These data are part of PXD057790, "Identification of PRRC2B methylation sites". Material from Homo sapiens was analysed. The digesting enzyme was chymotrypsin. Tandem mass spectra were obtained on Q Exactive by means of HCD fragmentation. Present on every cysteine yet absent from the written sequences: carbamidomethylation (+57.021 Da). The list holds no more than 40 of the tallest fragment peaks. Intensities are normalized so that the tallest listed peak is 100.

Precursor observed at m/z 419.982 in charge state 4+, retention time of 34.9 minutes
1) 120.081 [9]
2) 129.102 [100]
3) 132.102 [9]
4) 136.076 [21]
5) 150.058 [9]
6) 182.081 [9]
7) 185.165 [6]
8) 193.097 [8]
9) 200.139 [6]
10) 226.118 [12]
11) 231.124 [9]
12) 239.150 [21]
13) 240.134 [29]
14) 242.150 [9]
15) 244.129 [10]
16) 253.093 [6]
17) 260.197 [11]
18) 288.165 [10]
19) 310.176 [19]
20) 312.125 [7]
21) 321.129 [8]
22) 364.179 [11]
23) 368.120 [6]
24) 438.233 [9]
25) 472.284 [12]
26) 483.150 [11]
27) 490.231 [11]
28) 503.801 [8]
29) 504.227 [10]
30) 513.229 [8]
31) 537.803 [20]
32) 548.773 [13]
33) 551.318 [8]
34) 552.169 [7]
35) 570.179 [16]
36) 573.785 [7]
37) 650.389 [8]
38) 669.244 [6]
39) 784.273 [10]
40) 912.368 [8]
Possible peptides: {"MKETIMNQEKLAKL": "90%"}
Modifications: none; Formula: C72H129N19O22S2; Calculated mass: 1675.9001 Da; Bond coverage: 5 of 13; Protein's organism: Homo sapiens; Residues the ladder does not order: M1-T4, N7-A12
Annotated peaks: 132.102 y1 | 260.197 y2 | 472.284 y8²⁺ | 490.231 b4 | 537.803 y9²⁺